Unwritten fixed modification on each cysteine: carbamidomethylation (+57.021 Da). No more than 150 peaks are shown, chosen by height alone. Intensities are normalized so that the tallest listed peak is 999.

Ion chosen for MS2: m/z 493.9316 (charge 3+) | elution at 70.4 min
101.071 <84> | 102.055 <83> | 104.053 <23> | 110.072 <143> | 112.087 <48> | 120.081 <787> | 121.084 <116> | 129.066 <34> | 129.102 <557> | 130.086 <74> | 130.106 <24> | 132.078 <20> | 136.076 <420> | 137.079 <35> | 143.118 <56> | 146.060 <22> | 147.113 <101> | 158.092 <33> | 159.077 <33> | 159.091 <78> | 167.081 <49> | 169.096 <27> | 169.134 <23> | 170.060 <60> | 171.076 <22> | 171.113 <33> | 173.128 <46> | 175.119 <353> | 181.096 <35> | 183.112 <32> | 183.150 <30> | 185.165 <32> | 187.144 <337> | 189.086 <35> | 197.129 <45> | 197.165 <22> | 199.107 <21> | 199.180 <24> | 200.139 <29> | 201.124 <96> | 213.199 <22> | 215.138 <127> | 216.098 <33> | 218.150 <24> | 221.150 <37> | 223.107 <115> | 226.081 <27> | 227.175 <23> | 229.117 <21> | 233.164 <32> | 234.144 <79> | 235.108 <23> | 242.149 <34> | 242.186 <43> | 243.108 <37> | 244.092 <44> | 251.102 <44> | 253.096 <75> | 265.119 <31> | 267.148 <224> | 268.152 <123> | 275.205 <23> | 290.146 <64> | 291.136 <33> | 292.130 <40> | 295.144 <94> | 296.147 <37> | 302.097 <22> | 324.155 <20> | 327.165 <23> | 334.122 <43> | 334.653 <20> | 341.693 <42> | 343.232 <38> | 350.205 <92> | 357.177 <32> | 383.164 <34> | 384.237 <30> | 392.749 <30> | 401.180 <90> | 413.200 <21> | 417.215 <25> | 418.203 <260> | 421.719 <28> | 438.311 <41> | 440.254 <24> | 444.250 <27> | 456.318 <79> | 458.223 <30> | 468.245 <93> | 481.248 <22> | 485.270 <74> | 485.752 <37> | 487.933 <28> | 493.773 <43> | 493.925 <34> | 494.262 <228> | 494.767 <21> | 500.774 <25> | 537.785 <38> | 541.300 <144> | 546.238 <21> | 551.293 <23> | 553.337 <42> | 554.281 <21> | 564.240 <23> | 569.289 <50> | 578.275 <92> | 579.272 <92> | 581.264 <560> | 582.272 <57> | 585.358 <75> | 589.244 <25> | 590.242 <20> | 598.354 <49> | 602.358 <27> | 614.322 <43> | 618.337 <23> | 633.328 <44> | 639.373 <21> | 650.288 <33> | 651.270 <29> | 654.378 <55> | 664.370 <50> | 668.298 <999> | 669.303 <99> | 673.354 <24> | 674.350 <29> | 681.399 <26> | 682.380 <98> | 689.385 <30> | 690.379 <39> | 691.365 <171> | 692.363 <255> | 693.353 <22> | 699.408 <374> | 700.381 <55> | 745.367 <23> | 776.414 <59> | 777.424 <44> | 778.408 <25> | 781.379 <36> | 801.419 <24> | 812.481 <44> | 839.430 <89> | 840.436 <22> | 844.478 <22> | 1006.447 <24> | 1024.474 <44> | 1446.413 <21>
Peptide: TLKIENISYQDR (confidence 99%)
Modified residues: none | Molecular formula: C64H106N18O22 | Monoisotopic mass: 1478.7729 Da | Bonds covered: 10 of 11 | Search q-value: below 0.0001 | Species: Mus musculus | Observed mass: 1478.773 Da
Peak annotations: y1 = 175.12 | y2 = 290.15 | y3 = 418.20 | y4 = 581.26 | y4++ = 291.14 | y5 = 668.30 | y5++ = 334.65 | y6 = 781.38 | y8 = 1024.47 | y9++ = 569.29 | y10++ = 633.33 | b2 = 215.14 | b3 = 343.23 | b4 = 456.32 | b5 = 585.36 | b6 = 699.41 | b6++ = 350.21 | b7 = 812.48 | y1-NH3 = 158.09 | y3-NH3 = 401.18 | y4-NH3 = 564.24 | y5-H2O = 650.29 | y5-NH3 = 651.27 | y8-H2O = 1006.45 | b2-H2O = 197.13 | b4-H2O = 438.31 | b6-H2O = 681.40 | b6-NH3 = 682.38 | b6-NH3++ = 341.69 | a2 = 187.14 | precursor-H2O+++ = 487.93 | int(IS-CO) = 173.13 | int(IS-H2O) = 183.11 | int(IS) = 201.12 | int(EN-CO) = 216.10 | int(SY-CO) = 223.11 | int(EN-H2O) = 226.08 | int(LK) = 242.19 | int(EN) = 244.09 | int(SY) = 251.10 | int(YQ) = 292.13 | int(IEN) = 357.18 | int(KIEN) = 485.27 | imm Q = 101.07 | imm E = 102.06 | imm R-NH3 = 112.09 | imm Y = 136.08 | imm Y 13C = 137.08 | y4 13C = 582.27 | y5 13C = 669.30

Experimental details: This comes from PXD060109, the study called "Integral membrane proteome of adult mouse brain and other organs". Taxon: Mus musculus. The sample was digested using trypsin.